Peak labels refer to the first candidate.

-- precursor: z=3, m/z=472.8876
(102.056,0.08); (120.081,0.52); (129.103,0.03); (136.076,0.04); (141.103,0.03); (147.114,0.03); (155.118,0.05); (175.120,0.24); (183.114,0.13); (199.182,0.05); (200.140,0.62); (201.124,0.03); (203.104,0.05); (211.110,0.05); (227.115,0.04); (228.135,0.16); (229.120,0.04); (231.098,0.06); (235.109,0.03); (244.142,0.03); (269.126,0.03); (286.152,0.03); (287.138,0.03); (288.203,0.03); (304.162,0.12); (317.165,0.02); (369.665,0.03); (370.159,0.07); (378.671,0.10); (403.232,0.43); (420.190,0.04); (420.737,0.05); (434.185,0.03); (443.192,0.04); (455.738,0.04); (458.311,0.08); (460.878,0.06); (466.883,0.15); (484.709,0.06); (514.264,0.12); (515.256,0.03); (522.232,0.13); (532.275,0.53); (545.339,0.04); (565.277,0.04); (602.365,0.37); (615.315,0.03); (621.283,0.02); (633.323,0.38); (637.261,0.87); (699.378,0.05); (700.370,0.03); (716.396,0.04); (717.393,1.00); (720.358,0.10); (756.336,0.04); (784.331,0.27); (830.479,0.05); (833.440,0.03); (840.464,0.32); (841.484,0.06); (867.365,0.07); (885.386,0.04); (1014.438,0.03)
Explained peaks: 102.056 imm E; 120.081 imm F; 136.076 imm Y; 175.120 y1; 201.124 int EV-CO; 203.104 int TE-CO; 211.110 int EV-H2O; 227.115 b2-NH3; 229.120 int EV; 231.098 int TE; 244.142 b2; 286.152 y2-H2O; 287.138 y2-NH3; 304.162 y2; 317.165 y5++; 403.232 y3; 434.185 b7-H2O++; 443.192 b7++; 466.883 p-H2O+++; 514.264 y4-H2O; 522.232 b4; 532.275 y4; 615.315 y5-H2O; 633.323 y5; 637.261 b5; 756.336 a6; 784.331 b6; 867.365 b7-H2O; 885.386 b7
Top candidate: SRYDDFTEVER (almost certain, 99%)
Elemental formula: C60H89N17O23
Precursor error: +6.5 ppm
Intensity explained: 54%
Bonds covered: 8 of 10
Species: Nitratidesulfovibrio vulgaris
Stretches of unproven order: S1-R2, Y3-D4
Likely also present: NLDGSGIIR [z=2] - 228.135 b2; 288.203 y2; 458.311 y4; 545.339 y5; 602.365 y6; 717.393 y7; 830.479 y8

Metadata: Organisms in this study: Nitratidesulfovibrio vulgaris str. Hildenborough and Methanococcus maripaludis S2. Recorded for this sample: material: whole cells; medium: CCMA medium, anaerobic, 37 °C; time: stationary phase. Enzyme used for proteolysis: trypsin. MS2 spectra: HCD, acquired on Orbitrap Exploris 480.